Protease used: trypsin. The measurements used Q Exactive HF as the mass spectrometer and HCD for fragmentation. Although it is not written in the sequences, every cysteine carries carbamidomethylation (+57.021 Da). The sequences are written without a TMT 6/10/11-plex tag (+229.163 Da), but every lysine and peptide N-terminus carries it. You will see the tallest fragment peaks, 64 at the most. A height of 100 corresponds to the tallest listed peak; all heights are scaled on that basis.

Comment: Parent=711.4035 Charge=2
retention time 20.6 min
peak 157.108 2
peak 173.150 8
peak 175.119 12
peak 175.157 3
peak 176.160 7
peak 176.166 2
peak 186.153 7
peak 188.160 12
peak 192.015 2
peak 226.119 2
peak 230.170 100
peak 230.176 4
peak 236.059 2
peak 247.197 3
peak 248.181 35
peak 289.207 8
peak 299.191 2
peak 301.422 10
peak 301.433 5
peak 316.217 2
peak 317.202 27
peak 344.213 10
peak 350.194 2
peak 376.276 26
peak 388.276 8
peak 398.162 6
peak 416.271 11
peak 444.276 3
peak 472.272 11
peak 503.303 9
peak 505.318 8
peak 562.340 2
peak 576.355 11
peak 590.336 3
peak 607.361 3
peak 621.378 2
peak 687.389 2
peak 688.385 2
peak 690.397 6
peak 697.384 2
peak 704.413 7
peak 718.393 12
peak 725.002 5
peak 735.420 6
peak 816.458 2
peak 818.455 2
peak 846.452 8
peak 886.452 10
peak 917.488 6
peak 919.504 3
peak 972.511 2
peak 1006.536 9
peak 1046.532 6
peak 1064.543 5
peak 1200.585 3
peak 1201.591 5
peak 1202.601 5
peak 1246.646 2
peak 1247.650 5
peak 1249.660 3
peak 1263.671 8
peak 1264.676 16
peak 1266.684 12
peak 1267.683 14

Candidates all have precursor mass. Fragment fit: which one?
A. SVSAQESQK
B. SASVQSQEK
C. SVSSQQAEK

C
Matched b and y ions by option: 7 for A, 5 for B and 14 for C.

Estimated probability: 99%
Annotation:
230.170,cleaved tag
289.207,a1
317.202,b1
376.276,y1
388.276,a2
416.271,b2
503.303,b3
505.318,y2
562.340,a4
576.355,y3
590.336,b4
687.389,y4-NH3
690.397,a5
704.413,y4
718.393,b5
818.455,a6
846.452,b6
917.488,b7
919.504,y6
1006.536,y7
1046.532,b8